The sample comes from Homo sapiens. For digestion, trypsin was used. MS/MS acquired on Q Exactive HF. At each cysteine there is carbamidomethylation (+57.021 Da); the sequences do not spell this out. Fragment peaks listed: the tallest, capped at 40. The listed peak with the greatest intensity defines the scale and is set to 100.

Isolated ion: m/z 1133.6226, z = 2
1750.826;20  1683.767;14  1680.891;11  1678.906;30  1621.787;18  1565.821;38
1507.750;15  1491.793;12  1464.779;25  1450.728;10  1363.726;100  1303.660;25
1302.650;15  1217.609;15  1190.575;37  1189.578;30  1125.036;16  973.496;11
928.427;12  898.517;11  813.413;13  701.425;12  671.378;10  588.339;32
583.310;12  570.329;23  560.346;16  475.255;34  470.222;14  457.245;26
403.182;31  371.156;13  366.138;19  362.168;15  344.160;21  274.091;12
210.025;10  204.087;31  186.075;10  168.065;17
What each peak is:
- 1363.726: y11
- 1565.821: y13
- 475.255: b4
- 588.339: b5
- 1678.906: y14
- 457.245: b4-H2O
- 1464.779: y12
- 570.329: b5-H2O
- 344.160: int PYT-H2O
- 560.346: a5
- 362.168: int PYT
- 813.413: y6
- 701.425: b6
Putative IDs:
1. LPYTIITTPPLKDFSLW[Trp->Kynurenin]EK (unlikely)